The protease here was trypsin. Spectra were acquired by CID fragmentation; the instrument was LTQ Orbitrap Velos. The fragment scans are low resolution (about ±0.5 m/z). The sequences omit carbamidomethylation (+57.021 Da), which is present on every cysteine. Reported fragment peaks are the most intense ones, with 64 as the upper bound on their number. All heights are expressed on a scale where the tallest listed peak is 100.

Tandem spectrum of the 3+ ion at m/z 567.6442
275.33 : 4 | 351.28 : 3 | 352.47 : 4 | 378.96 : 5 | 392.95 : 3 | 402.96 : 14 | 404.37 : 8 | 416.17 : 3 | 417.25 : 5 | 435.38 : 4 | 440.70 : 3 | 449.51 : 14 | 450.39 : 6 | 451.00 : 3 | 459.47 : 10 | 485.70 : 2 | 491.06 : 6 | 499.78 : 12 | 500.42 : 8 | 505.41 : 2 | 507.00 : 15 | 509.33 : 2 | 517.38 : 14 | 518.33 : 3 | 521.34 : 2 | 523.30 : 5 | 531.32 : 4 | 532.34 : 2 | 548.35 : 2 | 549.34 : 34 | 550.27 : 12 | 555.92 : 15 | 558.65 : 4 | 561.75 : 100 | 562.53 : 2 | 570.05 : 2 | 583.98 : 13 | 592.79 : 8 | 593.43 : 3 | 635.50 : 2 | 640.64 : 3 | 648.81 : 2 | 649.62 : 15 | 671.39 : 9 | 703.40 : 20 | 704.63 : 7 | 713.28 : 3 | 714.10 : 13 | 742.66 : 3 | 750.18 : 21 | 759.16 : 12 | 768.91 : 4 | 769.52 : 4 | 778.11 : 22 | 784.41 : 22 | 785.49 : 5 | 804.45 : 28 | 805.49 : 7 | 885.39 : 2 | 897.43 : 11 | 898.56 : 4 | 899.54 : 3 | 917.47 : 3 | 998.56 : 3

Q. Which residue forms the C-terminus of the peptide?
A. Lysine, i.e. K.

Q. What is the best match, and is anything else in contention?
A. ALNKEDILTWLEGAK [very high, 99%]

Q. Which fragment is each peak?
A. 275.33 y3, 404.37 y4, 517.38 y5, 703.40 y6, 804.45 y7, 402.96 y7²⁺, 917.47 y8, 459.47 y8²⁺, 759.16 y13²⁺, 671.39 b6, 784.41 b7, 897.43 b8, 449.51 b8²⁺, 998.56 b9, 499.78 b9²⁺, 649.62 b11²⁺, 714.10 b12²⁺, 778.11 b14²⁺, 507.00 y9-H2O²⁺, 583.98 b10-H2O²⁺, 561.75 precursor-H2O³⁺, 518.33 y5 13C, 785.49 b7 13C, 805.49 y7 13C, 898.56 b8 13C

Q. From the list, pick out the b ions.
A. b6, b7, b8, b9, b11, b12 and b14.